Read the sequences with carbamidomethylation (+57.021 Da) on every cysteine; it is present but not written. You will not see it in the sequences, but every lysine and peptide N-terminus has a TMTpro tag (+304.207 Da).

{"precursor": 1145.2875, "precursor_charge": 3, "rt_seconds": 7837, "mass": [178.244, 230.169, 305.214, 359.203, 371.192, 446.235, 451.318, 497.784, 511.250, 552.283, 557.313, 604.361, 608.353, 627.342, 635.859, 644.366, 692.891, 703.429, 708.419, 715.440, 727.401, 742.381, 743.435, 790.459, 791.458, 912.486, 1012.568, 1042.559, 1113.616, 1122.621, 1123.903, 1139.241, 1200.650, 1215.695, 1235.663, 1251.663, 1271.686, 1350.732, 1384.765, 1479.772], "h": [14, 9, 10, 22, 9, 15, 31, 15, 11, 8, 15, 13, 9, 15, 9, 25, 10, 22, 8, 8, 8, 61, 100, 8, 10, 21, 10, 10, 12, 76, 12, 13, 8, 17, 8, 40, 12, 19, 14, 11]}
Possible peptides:
* GPGQVPTATSALSLELQEVEPLGLPQASPSR | 0.99
Mass error: -0.5 ppm
Bond coverage: 15 of 30
Protein: Enhancer of mRNA-decapping protein 4 (EDC4, Q6P2E9)
Taxon: Homo sapiens
Neutral mass: 3432.841 Da
Fragment annotation:
cleaved tag	305.21
y3	359.20
int(ELQ)	371.19
y4	446.24
b4-17	627.34
b4	644.37
a5	715.44
y7	742.38
b5	743.44
y9	912.49
b8	1012.57
b9	1113.62
y11	1122.62
b10	1200.65
y12	1251.66
b11	1271.69
y13	1350.73
b12	1384.77
y14	1479.77

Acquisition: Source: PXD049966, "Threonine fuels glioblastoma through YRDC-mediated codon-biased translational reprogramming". The sample analysed here came from Homo sapiens. The sample: strain: GSC456; material: glioblastoma stem cells; health: glioblastoma; fraction: 04. Digestion protease: trypsin. Setup: Orbitrap Fusion Lumos, HCD.